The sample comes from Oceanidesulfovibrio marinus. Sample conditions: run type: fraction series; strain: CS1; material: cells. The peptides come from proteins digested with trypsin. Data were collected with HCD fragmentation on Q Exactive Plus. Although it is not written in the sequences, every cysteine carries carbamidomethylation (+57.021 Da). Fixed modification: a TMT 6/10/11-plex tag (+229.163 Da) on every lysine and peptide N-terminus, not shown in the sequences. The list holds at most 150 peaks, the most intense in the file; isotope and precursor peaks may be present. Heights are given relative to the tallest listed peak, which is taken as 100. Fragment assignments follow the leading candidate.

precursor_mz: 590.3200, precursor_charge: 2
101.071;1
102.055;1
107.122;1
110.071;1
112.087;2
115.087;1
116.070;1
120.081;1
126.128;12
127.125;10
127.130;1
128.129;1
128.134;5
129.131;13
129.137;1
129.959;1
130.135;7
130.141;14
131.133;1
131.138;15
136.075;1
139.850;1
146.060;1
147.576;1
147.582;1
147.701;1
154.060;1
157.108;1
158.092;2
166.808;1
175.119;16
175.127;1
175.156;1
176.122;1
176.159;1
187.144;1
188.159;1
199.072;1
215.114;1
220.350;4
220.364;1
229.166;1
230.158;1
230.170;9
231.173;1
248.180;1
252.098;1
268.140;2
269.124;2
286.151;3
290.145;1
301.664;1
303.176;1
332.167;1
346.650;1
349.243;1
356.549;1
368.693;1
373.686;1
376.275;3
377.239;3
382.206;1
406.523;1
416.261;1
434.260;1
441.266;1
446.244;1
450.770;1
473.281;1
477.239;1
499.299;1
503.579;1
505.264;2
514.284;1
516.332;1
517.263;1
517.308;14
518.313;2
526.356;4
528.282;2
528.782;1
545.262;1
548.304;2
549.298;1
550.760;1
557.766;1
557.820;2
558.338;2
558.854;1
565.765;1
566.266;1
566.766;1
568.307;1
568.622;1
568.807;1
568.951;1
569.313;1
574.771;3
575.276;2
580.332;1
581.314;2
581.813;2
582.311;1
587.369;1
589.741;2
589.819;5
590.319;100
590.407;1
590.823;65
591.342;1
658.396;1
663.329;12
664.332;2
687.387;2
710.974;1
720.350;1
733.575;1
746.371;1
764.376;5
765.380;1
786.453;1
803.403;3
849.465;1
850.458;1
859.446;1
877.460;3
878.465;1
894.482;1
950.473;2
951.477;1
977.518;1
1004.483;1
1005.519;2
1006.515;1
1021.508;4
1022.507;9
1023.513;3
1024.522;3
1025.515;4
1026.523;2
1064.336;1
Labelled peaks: 175.119 is y1, 303.176 is y2, 416.261 is y3, 517.308 is y4, 746.371 is y6, 803.403 is y7, 377.239 is b1, 434.260 is b2, 548.304 is b3, 663.329 is b4, 764.376 is b5, 877.460 is b6, 1005.519 is b7, 157.108 is y1-H2O, 158.092 is y1-NH3, 286.151 is y2-NH3, 499.299 is y4-H2O, 859.446 is b6-H2O, 349.243 is a1, 849.465 is a6, 977.518 is a7, 581.314 is precursor-H2O^2, 590.319 is precursor^2, 101.071 is imm Q, 112.087 is imm R-NH3, 120.081 is imm F, 230.170 is tag ion, 126.128 is reporter ion, 127.125 is reporter ion, 127.130 is reporter ion, 128.129 is reporter ion, 128.134 is reporter ion, 129.131 is reporter ion, 129.137 is reporter ion, 130.135 is reporter ion, 130.141 is reporter ion, 131.133 is reporter ion, 131.138 is reporter ion, 176.122 is y1 13C, 231.173 is tag ion 13C, 518.313 is y4 13C, 581.813 is precursor-H2O^2 13C, 582.311 is precursor-H2O^2 13C2, 590.823 is precursor^2 13C, 664.332 is b4 13C, 765.380 is b5 13C, 878.465 is b6 13C, 1006.515 is b7 13C
Interpretation: FGNDTLQR (0.99)
PTMs: only the fixed ones | Formula: C48[13C]4H83N14[15N]O16 | Theoretical neutral mass: 1178.6247 Da | Mass error: +0.7 ppm | Explained intensity: 75% | Backbone bonds with an ion: 7 of 7 | Precursor neutral mass: 1178.625 Da | Stretches of unproven order: none